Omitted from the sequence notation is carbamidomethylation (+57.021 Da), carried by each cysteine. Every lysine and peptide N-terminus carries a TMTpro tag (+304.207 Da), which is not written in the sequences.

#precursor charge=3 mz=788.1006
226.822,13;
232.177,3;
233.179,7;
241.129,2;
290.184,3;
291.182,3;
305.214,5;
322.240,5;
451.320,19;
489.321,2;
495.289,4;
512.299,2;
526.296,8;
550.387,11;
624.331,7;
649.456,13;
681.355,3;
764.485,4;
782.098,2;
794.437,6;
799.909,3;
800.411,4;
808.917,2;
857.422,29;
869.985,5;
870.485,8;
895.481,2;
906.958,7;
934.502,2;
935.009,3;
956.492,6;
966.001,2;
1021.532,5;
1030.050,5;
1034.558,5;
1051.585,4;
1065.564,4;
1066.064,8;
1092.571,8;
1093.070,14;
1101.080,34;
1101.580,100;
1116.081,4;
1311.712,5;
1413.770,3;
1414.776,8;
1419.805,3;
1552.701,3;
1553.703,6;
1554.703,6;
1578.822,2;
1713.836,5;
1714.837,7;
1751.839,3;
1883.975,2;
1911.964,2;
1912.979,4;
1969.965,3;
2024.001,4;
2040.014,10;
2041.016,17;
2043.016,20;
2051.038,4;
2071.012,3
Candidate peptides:
1. W[+3.9949]EGITRPYSAEDVVK	0.90
Theoretical neutral mass: 2361.2826 Da
Intensity explained: 37%
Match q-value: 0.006
Neutral mass: 2361.280 Da
Peak annotations: 305.214 (whole tag), 451.320 (y1), 495.289 (b1), 526.296 (b6++), 550.387 (y2), 624.331 (b2), 649.456 (y3), 681.355 (b3), 764.485 (y4), 782.098 (p-H2O+++), 794.437 (b4), 799.909 (b11++), 800.411 (b11++ M+1), 857.422 (b12++), 869.985 (y13++), 870.485 (y13++ M+1), 895.481 (b5), 906.958 (b13++), 934.502 (y14++), 935.009 (y14++ M+1), 956.492 (b14++), 1034.558 (b6-NH3), 1051.585 (b6), 1311.712 (b8), 1713.836 (b12), 1714.837 (b12 M+1), 1883.975 (a14), 1911.964 (b14), 1912.979 (b14 M+1)

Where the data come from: The sample was digested using trypsin. Acquisition instrument: Orbitrap Fusion Lumos.